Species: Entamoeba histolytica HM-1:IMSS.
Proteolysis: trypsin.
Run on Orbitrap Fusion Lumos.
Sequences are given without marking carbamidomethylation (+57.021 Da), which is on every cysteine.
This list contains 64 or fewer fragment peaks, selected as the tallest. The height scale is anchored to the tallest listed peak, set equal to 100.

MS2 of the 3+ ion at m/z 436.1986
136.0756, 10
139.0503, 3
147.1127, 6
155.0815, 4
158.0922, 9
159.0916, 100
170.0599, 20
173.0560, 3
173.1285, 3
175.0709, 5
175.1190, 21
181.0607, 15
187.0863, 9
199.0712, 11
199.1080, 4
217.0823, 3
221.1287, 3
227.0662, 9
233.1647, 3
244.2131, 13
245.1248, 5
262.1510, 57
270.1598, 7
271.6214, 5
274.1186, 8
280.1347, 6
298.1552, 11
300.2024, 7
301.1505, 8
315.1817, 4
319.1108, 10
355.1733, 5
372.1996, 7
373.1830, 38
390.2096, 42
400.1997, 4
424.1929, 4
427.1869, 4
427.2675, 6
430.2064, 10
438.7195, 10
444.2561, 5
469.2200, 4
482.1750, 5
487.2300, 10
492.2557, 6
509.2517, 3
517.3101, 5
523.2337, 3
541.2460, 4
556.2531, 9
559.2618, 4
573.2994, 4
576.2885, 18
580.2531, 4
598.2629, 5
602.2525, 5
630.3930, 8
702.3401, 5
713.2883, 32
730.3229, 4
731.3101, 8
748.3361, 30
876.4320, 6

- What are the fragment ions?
    175.1190 y1 +R
  262.1510 y2 +S
  390.2096 y3 +Q
  576.2885 y4 +W
  748.3361 y6 +GD
  876.4320 y7 +K
  438.7195 y7 2+
  158.0922 y1-NH3
  245.1248 y2-NH3
  372.1996 y3-H2O
  373.1830 y3-NH3
  730.3229 y6-H2O
  430.2064 y7-NH3 2+
  227.0662 b2-H2O
  541.2460 b4-H2O
  598.2629 b5-H2O
  713.2883 b6-H2O
  217.0823 a2
  173.0560 int(GD)
  301.1505 int(KGD)
  315.1817 int(WK)
  487.2300 int(DWKG)
  159.0916 imm(W)

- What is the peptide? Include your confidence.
  EDWKGDWQSR
P(correct): 0.99
Other candidates: -